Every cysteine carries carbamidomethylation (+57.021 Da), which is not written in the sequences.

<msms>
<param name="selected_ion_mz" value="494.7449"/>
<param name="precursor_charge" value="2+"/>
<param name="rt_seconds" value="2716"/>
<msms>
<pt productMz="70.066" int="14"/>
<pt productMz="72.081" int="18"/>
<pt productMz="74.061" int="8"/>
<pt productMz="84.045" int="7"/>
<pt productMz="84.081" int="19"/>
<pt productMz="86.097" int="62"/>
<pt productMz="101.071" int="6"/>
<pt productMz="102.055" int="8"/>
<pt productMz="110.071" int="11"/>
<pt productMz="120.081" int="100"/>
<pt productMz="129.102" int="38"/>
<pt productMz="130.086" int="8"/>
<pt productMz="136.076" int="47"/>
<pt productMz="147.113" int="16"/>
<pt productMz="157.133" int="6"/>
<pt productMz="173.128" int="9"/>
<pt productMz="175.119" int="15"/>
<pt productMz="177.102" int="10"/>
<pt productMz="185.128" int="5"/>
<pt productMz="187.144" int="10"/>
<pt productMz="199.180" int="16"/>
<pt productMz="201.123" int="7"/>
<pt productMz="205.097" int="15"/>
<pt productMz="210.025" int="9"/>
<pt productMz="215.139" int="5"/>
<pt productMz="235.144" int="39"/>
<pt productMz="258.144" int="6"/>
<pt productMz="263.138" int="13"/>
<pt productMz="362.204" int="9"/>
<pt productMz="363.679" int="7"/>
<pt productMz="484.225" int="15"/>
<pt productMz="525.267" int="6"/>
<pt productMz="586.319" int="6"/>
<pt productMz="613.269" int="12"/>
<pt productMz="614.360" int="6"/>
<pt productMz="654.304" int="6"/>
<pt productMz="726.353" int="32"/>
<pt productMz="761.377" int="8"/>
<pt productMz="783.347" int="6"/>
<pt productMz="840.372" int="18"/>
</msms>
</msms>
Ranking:
1. YVLEGHDR: 0.99
Modifications: none
Theoretical neutral mass: 987.4774 Da
Matched intensity: 43%
Bond coverage: 4 of 7
Precursor neutral mass: 987.475 Da
Fragment assignments: imm. V = 72.081; imm. E-H2O = 84.045; imm. L/I = 86.097; imm. E = 102.055; imm. H = 110.071; imm. Y = 136.076; y1+ = 175.119; a2+ = 235.144; b2+ = 263.138; y6++ = 363.679; y4+ = 484.225; y5+ = 613.269; y6+ = 726.353
Apparently also in the isolation window: FGEEYSQK, 2+, precursor 494.23. Ions: y1+ = 147.113; b2+ = 205.097; y3+ = 362.204; y4+ = 525.267; y5+ = 654.304; y6+ = 783.347; y7+ = 840.372

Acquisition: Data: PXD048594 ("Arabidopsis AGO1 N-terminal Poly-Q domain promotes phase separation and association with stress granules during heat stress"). The specimen is from Arabidopsis thaliana. Experimental condition: material: seedlings, GFP immunoprecipitate. The digest was prepared with trypsin. The instrument used was Q Exactive Plus.